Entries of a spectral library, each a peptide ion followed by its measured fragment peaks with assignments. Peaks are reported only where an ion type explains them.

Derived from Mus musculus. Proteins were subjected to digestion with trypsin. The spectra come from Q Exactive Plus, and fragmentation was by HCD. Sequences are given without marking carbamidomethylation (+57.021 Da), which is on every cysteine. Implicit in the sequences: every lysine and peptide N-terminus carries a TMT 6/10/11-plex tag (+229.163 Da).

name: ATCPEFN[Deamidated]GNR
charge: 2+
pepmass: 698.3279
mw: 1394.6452
ions:
  112.087: 6  # immonium R-17
  120.081: 9  # immonium F
  158.092: 9  # y1-17
  172.071: 3  # GN internal
  175.119: 32  # y1
  199.108: 3  # PE-28 internal
  227.102: 8  # PE internal
  230.170: 43  # cleaved tag
  272.135: 7  # y2-17
  273.212: 15  # a1
  301.207: 18  # b1
  329.156: 9  # y3-17
  346.183: 100  # y3
  374.259: 4  # a2
  402.254: 15  # b2
  443.199: 4  # y4-18
  444.182: 6  # y4-17
  461.209: 13  # y4
  489.198: 4  # PEFN[Deamidated] internal
  534.290: 11  # a3
  544.273: 2  # b3-18
  562.285: 26  # b3
  591.250: 3  # y5-17
  608.278: 8  # y5
  689.319: 3  # p-18^2
  689.816: 5  # p-17^2
  760.383: 6  # a5
  788.379: 17  # b5
  834.371: 8  # y7
  907.452: 3  # a6
  935.443: 4  # b6
  994.395: 3  # y8
  1050.474: 16  # b7
  1095.447: 5  # y9
  1107.489: 2  # b8
Confidence in the match: very high, 99%

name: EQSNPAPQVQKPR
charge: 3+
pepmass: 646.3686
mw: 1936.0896
ions:
  175.118: 9  # y1
  184.071: 6  # SN-18 internal
  202.082: 4  # SN internal
  226.118: 13  # PQ internal
  230.169: 47  # cleaved tag
  255.144: 4  # y2-17
  272.171: 13  # y2
  325.186: 4  # PQV internal
  331.217: 6  # a1
  359.212: 17  # b1
  428.780: 3  # y5^2
  486.321: 3  # QK internal
  487.270: 19  # b2
  532.823: 3  # y7-17^2
  541.336: 40  # y7^2
  546.308: 4  # a3
  556.290: 8  # b3-18
  574.302: 18  # b3
  625.381: 12  # y9^2
  640.362: 3  # p-18^3
  640.694: 7  # p-17^3
  641.027: 10  # p-17^3 13C
  660.349: 13  # a4
  670.336: 3  # b4-18
  671.313: 4  # b4-17
  688.344: 100  # b4
  757.484: 8  # y4
  785.395: 7  # b5
  810.502: 8  # PQVQK internal
  828.438: 6  # a6
  839.523: 3  # y5-17
  856.433: 17  # b6
  856.552: 8  # y5
  984.609: 6  # y6
  1064.637: 9  # y7-17
  1081.663: 63  # y7
  1152.697: 4  # y8
  1249.755: 11  # y9
Confidence in the match: very high, 99%